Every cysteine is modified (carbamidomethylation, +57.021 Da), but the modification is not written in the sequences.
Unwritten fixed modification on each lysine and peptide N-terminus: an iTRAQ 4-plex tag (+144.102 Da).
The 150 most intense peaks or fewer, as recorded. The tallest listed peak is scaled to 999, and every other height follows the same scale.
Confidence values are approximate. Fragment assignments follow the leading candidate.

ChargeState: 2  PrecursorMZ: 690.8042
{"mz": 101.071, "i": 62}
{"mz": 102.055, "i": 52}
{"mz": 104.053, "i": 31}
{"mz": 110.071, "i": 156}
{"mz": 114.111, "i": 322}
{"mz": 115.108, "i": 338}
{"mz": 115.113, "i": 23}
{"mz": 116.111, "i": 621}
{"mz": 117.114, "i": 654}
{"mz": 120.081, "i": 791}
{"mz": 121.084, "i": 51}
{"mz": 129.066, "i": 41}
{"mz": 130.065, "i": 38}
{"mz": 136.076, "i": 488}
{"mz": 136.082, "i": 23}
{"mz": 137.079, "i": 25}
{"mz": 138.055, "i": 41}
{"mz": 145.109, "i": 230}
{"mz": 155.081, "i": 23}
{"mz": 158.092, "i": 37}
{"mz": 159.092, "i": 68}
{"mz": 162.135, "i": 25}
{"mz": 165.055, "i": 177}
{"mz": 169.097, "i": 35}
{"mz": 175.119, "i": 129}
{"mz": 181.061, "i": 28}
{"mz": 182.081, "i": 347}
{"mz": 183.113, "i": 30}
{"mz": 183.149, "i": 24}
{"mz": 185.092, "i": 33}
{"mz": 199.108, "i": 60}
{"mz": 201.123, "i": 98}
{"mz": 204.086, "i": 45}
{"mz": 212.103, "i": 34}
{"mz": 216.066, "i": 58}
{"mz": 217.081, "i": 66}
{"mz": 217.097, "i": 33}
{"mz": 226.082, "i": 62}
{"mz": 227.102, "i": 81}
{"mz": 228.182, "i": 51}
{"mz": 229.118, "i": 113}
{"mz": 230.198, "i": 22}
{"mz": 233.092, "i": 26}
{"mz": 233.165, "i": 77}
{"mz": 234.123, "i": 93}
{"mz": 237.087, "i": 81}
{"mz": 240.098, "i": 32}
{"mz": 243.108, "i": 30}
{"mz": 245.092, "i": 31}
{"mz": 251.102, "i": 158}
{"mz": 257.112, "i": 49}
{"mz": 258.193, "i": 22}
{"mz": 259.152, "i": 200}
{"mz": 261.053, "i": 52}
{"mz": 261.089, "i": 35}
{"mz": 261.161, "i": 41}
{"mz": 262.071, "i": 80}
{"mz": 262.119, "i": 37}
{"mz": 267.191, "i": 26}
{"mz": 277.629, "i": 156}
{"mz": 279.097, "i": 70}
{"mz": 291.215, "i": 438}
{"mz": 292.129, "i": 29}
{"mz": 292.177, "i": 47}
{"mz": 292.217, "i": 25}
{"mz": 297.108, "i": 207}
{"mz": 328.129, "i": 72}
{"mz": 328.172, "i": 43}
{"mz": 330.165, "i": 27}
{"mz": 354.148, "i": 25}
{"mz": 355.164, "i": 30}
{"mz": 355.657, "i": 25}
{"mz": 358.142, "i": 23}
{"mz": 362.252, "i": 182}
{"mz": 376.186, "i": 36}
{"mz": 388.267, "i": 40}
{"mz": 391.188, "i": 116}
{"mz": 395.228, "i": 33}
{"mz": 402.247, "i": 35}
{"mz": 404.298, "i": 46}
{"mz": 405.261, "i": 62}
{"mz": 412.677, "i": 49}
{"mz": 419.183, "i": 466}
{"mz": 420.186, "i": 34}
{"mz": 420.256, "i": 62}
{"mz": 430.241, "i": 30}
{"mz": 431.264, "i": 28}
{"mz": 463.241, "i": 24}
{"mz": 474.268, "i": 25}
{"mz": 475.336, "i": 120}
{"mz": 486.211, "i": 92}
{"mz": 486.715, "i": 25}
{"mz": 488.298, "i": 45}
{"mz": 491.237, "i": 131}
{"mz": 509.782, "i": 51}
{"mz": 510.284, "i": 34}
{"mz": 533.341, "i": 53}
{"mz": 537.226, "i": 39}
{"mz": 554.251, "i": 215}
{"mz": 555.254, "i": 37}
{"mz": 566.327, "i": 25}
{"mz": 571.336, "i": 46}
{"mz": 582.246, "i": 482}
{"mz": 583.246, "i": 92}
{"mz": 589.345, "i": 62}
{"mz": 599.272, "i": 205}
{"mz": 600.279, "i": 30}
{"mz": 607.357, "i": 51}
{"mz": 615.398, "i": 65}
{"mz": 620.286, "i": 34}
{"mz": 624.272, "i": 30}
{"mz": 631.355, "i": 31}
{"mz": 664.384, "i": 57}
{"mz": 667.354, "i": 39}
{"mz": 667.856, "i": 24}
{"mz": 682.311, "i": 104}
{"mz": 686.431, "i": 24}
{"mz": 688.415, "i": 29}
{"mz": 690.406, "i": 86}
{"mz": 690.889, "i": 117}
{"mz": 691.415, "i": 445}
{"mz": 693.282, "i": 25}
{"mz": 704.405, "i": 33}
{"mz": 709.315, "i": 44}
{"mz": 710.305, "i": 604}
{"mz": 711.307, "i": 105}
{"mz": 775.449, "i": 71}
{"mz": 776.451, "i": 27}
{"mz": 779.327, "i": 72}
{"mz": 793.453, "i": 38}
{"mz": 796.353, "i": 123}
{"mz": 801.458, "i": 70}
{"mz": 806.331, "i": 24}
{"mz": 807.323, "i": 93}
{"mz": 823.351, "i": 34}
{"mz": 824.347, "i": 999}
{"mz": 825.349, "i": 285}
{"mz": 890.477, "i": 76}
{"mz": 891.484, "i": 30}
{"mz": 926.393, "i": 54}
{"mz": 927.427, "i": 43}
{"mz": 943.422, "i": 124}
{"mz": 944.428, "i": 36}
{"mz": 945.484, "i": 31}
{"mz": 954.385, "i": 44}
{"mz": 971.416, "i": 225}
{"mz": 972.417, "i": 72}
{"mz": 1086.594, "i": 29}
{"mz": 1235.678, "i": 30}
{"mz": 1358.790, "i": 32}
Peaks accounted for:
- immonium Q, 101.07
- reporter ion, 114.11
- reporter ion, 115.11
- reporter ion, 115.11
- reporter ion, 116.11
- reporter ion, 117.11
- immonium F, 120.08
- immonium F iso1, 121.08
- immonium Y, 136.08
- immonium Y iso1, 137.08
- cleaved tag, 145.11
- y1, 182.08
- int LD-CO, 201.12
- int LD, 229.12
- int FL-CO, 233.17
- int NF-CO, 234.12
- int QN, 243.11
- b1, 259.15
- int FL, 261.16
- int NF, 262.12
- y2-H2O, 279.10
- int YQ, 292.13
- y2, 297.11
- int FLD, 376.19
- a2, 391.19
- b2, 419.18
- b2 iso1, 420.19
- a3, 554.25
- a3 iso1, 555.25
- b3, 582.25
- b3 iso1, 583.25
- a4, 682.31
- b4-NH3, 693.28
- b4, 710.31
- b4 iso1, 711.31
- a5, 796.35
- b5-H2O, 806.33
- b5-NH3, 807.32
- b5, 824.35
- b5 iso1, 825.35
- a6, 943.42
- a6 iso1, 944.43
- b6-NH3, 954.39
- b6, 971.42
- b6 iso1, 972.42
ID: NCYQNFLDY [99%]
Modified residues: only the fixed ones
Chemical formula: C59[13C]3H85N14[15N]O19S
Mass error: +0.0 ppm
Matched intensity: 60%
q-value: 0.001
Protein: Cytochrome c oxidase subunit 6B2 (Cox6b2, Q80ZN9)
Protein positions: 31-39
Species: Mus musculus
Residues the ladder does not order: none

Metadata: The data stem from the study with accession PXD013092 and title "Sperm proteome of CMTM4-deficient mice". The sample was obtained from Mus musculus. The sample: material: sperm; itraq mix: Cmtm4 knockout and wild type. Digested with trypsin. The measurements were made on Q Exactive.